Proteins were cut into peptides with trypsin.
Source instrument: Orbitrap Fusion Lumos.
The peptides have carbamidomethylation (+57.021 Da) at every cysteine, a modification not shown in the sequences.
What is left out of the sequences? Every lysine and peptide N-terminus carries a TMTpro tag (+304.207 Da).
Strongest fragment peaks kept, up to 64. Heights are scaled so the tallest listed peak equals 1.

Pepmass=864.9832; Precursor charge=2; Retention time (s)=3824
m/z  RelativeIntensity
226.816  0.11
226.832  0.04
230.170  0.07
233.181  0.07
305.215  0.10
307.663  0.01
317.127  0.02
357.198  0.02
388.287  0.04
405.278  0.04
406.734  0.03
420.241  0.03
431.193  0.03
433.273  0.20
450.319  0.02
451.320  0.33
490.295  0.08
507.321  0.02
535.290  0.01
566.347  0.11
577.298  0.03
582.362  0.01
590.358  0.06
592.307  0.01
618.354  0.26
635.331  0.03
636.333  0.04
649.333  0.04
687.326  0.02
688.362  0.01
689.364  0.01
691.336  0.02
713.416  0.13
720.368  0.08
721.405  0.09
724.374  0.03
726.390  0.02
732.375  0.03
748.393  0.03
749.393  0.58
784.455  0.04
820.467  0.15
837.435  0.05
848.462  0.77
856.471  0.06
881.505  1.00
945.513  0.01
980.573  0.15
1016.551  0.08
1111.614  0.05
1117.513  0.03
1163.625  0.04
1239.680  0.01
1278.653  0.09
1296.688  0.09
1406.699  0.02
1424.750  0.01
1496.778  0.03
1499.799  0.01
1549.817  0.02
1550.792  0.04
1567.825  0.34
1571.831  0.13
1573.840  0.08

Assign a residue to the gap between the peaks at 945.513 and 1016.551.
Gap 71.038: alanine (A), residue mass 71.037.

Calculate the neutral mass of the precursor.
That works out to 1727.952 Da: (m/z − 1.00728) × 2.

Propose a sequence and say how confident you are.
QGQMVPAFDK, 99%

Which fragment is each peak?
305.215 cleaved tag, 317.127 int. GQM, 405.278 a1, 431.193 int. PAFD, 433.273 b1, 451.320 y1, 490.295 b2, 566.347 y2, 590.358 a3, 618.354 b3, 713.416 y3, 749.393 b4, 784.455 y4, 820.467 a5, 848.462 b5, 856.471 precursor-NH3++, 881.505 y5, 945.513 b6, 980.573 y6, 1016.551 b7, 1111.614 y7, 1163.625 b8, 1239.680 y8, 1278.653 b9, 1296.688 y9

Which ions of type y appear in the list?
y1, y2, y3, y4, y5, y6, y7, y8 and y9.

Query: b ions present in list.
b1, b2, b3, b4, b5, b6, b7, b8 and b9.

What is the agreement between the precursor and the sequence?
The mass error is -0.4 ppm, as the calculated m/z is 864.9836.